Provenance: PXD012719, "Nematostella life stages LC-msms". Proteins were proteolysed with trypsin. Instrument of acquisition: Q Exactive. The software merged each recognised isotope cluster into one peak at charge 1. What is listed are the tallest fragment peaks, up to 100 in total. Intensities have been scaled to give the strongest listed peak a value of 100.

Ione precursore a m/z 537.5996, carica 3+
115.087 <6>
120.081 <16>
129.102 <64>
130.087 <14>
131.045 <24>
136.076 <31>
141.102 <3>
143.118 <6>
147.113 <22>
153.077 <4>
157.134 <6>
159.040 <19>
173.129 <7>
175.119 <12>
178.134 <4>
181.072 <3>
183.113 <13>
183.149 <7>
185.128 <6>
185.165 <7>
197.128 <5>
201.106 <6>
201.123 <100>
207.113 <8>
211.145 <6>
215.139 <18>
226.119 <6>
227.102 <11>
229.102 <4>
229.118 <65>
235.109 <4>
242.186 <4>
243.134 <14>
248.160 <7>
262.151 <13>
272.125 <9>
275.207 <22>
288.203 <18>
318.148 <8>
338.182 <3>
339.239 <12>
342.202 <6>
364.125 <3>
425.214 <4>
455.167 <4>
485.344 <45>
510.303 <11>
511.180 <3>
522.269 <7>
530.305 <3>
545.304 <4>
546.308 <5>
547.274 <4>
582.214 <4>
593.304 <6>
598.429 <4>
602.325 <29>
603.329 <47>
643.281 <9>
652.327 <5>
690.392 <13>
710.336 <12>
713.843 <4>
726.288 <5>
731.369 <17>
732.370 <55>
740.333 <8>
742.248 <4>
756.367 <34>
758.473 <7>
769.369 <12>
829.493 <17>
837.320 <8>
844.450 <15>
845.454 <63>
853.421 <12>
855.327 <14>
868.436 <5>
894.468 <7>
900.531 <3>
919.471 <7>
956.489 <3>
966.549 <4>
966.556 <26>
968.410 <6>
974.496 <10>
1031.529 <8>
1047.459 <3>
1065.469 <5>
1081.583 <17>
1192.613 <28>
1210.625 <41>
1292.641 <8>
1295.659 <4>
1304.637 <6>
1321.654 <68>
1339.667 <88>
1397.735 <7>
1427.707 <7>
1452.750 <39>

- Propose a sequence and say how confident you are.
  {"[+43.0058]-DLEEDHAC[+57.0215]IPLKK": "probable, 85%", "other": "outside chance, 15%"}

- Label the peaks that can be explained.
  129.102 [y(1)-H2O] | 130.087 [y(1)-NH3] | 131.045 [a(1)] | 147.113 [y(1)] | 159.040 [b(1)] | 272.125 [b(2)] | 275.207 [y(2)] | 339.239 [PLK internal] | 485.344 [y(4)] | 511.180 [EEDH internal] | 598.429 [y(5)] | 829.493 [y(7)] | 966.556 [y(8)] | 1081.583 [y(9)] | 1192.613 [y(10)-H2O] | 1210.625 [y(10)] | 1321.654 [y(11)-H2O] | 1339.667 [y(11)] | 1452.750 [y(12)]

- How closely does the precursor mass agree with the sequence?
  The theoretical value, m/z 537.5996, yields a relative error of 0.0 ppm.

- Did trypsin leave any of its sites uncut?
  1 in total, after K12.

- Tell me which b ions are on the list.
  b1 and b2.

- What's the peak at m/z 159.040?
  The ion b(1) gives the peak at m/z 159.040; it corresponds to the first residue (D), charge 1+.